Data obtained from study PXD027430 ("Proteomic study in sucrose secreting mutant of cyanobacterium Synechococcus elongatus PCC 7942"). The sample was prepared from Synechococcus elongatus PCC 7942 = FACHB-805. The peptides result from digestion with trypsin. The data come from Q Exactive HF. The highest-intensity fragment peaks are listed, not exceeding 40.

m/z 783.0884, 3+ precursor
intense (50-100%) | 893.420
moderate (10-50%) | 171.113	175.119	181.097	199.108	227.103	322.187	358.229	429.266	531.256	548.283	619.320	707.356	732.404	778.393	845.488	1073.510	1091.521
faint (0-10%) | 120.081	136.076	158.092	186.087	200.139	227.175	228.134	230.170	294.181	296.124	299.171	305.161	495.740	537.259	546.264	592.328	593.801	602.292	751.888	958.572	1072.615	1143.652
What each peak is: 175.12: y1 +R | 322.19: y2 +F | 548.28: y4 +PE | 619.32: y5 +A | 732.40: y6 +L | 845.49: y7 +L | 958.57: y8 +L | 1072.62: y9 +N | 1143.65: y10 +A | 358.23: b1 +(+229.16)-Q | 429.27: b2 +A | 592.33: b3 +Y | 707.36: b4 +D | 778.39: b5 +A | 893.42: b6 +D | 1091.52: b8 +PT | 158.09: y1-NH3 | 305.16: y2-NH3 | 531.26: y4-NH3 | 602.29: y5-NH3 | 1073.51: b8-H2O | 171.11: internal PT-CO | 181.10: internal PT-H2O | 186.09: internal AN | 199.11: internal PT | 200.14: internal NL-CO | 227.10: internal PE | 227.18: internal LL | 228.13: internal NL | 299.17: internal LAN | 120.08: imm. F | 136.08: imm. Y | 230.17: tag ion
Best hit: (+229.16)-QAYDADPTLANLLLAPEFR (99%)
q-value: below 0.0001
Precursor neutral mass: 2346.243 Da
Order not fixed by the main ion series: P7-T8, P16-E17